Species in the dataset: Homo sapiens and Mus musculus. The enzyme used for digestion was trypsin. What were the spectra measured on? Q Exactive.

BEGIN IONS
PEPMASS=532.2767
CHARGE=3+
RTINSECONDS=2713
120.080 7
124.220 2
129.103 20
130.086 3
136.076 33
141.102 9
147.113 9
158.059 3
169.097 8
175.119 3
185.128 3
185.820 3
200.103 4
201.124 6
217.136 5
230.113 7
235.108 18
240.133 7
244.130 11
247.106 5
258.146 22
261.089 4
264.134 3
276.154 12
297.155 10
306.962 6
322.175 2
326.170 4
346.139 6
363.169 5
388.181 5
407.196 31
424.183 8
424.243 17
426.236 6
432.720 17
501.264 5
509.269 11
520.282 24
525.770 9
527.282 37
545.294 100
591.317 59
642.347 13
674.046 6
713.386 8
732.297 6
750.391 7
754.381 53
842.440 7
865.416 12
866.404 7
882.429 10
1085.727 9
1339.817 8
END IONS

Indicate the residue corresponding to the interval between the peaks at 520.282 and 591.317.
Difference 71.035, in line with alanine (A) (residue mass 71.037).

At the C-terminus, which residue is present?
Lysine (K)

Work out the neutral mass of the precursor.
1593.808 Da, the result of (m/z minus 1.00728) times 3.

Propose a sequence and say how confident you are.
KDLSTPAQYALMEK [0.99]

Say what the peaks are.
y1-H2O (129.103) | y1-NH3 (130.086) | Y immonium (136.076) | internal PA-CO (141.102) | y1 (147.113) | internal PA (169.097) | internal AL (185.128) | internal AQ (200.103) | internal LS (201.124) | internal YA (235.108) | b2 (244.130) | y2-H2O (258.146) | internal ME (261.089) | y2 (276.154) | internal PAQ (297.155) | internal AQY (363.169) | y3 (407.196) | b4-H2O (426.236) | y7-H2O²⁺ (432.720) | y4 (520.282) | y9²⁺ (525.770) | b5-H2O (527.282) | b5 (545.294) | y5 (591.317) | b6 (642.347) | b7 (713.386) | y6 (754.381) | y7-NH3 (865.416) | y7 (882.429)